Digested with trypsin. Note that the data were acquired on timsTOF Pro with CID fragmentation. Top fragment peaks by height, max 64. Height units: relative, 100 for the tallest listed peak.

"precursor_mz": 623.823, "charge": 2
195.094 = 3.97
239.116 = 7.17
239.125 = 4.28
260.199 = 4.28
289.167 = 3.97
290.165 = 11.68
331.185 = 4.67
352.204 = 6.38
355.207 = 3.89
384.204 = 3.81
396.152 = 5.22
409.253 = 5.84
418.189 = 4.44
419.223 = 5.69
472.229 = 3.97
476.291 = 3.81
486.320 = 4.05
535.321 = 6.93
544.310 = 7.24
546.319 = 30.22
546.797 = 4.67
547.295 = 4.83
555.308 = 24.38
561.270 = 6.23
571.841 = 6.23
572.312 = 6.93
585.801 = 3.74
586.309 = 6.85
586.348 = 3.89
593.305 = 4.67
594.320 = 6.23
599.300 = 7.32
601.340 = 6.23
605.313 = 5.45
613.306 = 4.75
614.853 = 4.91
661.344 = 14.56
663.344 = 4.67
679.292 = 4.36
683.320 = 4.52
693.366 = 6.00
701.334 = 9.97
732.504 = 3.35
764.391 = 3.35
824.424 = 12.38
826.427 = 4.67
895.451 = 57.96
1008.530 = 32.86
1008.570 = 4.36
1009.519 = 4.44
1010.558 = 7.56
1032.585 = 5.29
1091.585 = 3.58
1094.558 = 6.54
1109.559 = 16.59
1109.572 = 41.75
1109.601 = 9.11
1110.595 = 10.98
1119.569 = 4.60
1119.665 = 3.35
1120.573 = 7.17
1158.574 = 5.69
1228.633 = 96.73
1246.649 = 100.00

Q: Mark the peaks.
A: 546.319: y(4), 661.344: y(5) +D, 824.424: y(6) +Y, 895.451: y(7) +A, 1008.530: y(8) +L, 1109.572: y(9) +T, 239.116: b(2) +HT, 352.204: b(3) +L, 586.309: b(5) +AY, 701.334: b(6) +D, 1091.585: y(9)-H2O, 683.320: b(6)-H2O, 1246.649: parent

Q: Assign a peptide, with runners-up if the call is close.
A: HTLAYDKGWR - 99%